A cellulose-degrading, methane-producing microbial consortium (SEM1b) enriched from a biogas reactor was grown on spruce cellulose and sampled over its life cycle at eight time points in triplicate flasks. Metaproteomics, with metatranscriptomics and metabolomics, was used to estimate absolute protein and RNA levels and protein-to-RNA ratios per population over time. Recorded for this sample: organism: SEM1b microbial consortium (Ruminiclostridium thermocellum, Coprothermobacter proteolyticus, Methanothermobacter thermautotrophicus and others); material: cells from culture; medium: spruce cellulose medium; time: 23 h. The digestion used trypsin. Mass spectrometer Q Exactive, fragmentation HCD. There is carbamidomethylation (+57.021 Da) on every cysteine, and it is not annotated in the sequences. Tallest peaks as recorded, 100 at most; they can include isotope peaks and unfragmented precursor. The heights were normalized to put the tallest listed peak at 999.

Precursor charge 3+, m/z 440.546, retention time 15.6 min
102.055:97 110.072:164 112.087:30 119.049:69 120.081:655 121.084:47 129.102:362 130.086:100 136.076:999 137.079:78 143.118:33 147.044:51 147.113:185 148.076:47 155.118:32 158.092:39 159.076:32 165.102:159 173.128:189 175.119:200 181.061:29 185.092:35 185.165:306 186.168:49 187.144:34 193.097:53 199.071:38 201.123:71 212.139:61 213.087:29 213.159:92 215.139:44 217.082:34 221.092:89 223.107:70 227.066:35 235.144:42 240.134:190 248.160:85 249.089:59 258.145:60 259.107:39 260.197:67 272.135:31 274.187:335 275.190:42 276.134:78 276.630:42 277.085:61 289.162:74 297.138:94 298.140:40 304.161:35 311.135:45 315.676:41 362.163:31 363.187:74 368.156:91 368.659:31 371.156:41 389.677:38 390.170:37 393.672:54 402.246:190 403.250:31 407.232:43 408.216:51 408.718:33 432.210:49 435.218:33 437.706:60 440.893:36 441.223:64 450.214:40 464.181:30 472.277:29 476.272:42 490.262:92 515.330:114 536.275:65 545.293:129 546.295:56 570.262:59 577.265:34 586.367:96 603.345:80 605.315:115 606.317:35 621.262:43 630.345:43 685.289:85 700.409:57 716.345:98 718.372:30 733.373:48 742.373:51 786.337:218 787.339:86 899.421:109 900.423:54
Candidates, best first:
1. YGTVITDEHER (99%)
Modifications: none; Calculated mass: 1318.6153 Da; Matched intensity: 31%; Bond coverage: 7 of 10; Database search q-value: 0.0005; Observed mass: 1318.616 Da
Peak labels:
y1: 175.12
y2: 304.16
y4: 570.26
y5: 685.29
y6: 786.34
y6²⁺: 393.67
y7: 899.42
y7²⁺: 450.21
b2: 221.09
y1-NH3: 158.09
y4-H2O²⁺: 276.63
a2: 193.10
GTV-H2O internal: 240.13
GTV internal: 258.15
immonium E: 102.06
immonium H: 110.07
immonium R-NH3: 112.09
immonium Y: 136.08
immonium Y M+1: 137.08
y6 M+1: 787.34
y7 M+1: 900.42